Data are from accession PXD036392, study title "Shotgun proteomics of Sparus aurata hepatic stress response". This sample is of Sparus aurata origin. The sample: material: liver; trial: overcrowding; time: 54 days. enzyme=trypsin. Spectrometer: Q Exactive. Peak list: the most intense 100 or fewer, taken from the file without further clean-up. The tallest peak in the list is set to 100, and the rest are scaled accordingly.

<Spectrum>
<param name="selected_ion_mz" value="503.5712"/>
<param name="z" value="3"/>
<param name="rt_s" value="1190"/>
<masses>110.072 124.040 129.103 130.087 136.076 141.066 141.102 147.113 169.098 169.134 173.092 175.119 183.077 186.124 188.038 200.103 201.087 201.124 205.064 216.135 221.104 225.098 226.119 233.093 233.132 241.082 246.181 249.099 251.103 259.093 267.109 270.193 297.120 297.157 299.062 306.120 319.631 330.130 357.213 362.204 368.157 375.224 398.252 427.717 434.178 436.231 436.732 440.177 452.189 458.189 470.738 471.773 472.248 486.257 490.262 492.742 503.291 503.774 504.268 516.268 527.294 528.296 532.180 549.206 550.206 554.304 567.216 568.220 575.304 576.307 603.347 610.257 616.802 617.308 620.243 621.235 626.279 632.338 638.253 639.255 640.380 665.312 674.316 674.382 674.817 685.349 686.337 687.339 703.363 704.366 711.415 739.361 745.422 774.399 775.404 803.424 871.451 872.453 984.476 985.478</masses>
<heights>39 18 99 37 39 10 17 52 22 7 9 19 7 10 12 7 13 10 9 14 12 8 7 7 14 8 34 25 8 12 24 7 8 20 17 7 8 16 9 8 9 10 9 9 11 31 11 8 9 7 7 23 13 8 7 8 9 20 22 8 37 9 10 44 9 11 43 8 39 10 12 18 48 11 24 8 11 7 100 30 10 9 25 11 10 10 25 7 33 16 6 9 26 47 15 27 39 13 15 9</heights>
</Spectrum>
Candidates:
1. EHGQDAPAQAEEVK: very strong
PTMs: none | Monoisotopic mass: 1507.6903 Da | Error: +1.0 ppm | Explained intensity: 62% | Cleavages seen: 10 of 13 | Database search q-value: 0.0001 | Protein match: Heteroous nuclear ribonucleoprotein U like 1 (HNRNPUL1, A0A671XLI7) | Position in protein: 214-227 | Taxon: Sparus aurata | Measured neutral mass: 1507.692 Da | Residues the ladder does not order: E1-H2, G3-Q4, A10-E11
Fragment annotation: 110.072 imm H, 129.103 y1-H2O, 130.087 y1-NH3, 141.102 int(AP-CO), 147.113 y1, 169.098 int(AP), 173.092 int(AE-CO), 183.077 int(AE-H2O), 200.103 int(AQ), 201.087 int(AE), 241.082 int(EE-H2O), 246.181 y2, 249.099 b2-H2O, 259.093 int(EE), 267.109 b2, 297.157 int(PAQ), 306.120 b3-H2O, 319.631 b6 2+, 330.130 int(AEE), 357.213 y3-H2O, 368.157 b7 2+, 375.224 y3, 427.717 y8-NH3 2+, 434.178 b4-H2O, 436.231 y8 2+, 436.732 y8 2+ iso1, 452.189 b4, 458.189 int(QAEE), 486.257 y4-H2O, 549.206 b5-H2O, 550.206 b5-H2O iso1, 567.216 b5, 568.220 b5 iso1, 575.304 y5, 576.307 y5 iso1, 610.257 a6, 620.243 b6-H2O, 626.279 int(PAQAEE), 638.253 b6, 639.255 b6 iso1, 685.349 y6-H2O, 686.337 y6-NH3, 687.339 y6-NH3 iso1, 703.363 y6, 704.366 y6 iso1, 774.399 y7, 775.404 y7 iso1, 871.451 y8, 872.453 y8 iso1